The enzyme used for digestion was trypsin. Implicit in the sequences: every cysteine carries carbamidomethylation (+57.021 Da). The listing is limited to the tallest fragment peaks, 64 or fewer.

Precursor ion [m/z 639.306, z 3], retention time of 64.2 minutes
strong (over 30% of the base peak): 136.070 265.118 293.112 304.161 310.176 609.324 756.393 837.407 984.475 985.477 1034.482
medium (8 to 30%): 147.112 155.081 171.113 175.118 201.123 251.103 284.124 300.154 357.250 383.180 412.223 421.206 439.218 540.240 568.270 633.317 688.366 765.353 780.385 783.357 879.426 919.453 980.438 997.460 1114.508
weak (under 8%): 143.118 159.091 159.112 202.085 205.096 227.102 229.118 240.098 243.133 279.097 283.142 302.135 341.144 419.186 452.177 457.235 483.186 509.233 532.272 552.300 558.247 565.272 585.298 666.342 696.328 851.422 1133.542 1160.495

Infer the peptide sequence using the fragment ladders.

A neutral mass of 1914.896 Da follows from the precursor at m/z 639.306 with charge 3+.

y ions read from the C-terminal end; the starting point is water plus a proton (19.018):
y1 147.112: +128.094 = K
y2 310.176: +163.064 = Y
y3 439.218: +129.042 = E
y4 552.300: +113.082 = L/I
y5 609.324: +57.024 = G
y6 756.393: +147.069 = F
y7 919.453: +163.060 = Y
y8 1034.482: +115.029 = D
y9 1133.542: +99.060 = V
Delta mass, final y ion to intact peptide (MH+): 782.36 = residues left unassigned

b-ion ladder, read starting at the N-terminus, from a single proton (1.007):
b2 155.081: +154.074 = a gap that fits G + P (order open)
b3 284.124: +129.043 = E
b4 341.144: +57.020 = G
b6 568.270: +227.126 = a gap that fits A + R, or L/I + N, or Q + V (order open)
b7 696.328: +128.058 = Q
b8 783.357: +87.029 = S
b10 997.460: +214.103 = a gap that fits D + V (order open)

The steps fix <gap 154.074>EG<gap 227.126>QSVDYFGLEYK, where a mass stands for residues that they leave open. L = Leu or Ile.

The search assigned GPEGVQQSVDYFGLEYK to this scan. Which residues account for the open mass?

154.074 Da is GP, whose residues add up to 154.074.
227.126 Da is VQ, whose residues add up to 227.127.
The peptide's calculated mass is 1914.900 Da.

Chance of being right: 0.99
Peak identities: y1+ (147.112); b2+ (155.081); b3+ (284.124); int GLE (300.154); int SVD (302.135); y2+ (310.176); b4+ (341.144); y3-H2O+ (421.206); y3+ (439.218); int DYFG (483.186); y8-NH3++ (509.233); y4+ (552.300); b6+ (568.270); y5+ (609.324); b7+ (696.328); y6+ (756.393); b8-H2O+ (765.353); b8+ (783.357); y7+ (919.453); b10-NH3+ (980.438); b10+ (997.460); y8+ (1034.482); y9+ (1133.542)
Another precursor seems to contribute: YEFGFTLDER (2+), giving y1+ (175.118); b2+ (293.112); y2+ (304.161); y3+ (419.186); y4+ (532.272); y5+ (633.317); y6+ (780.385); y7+ (837.407); y8+ (984.475)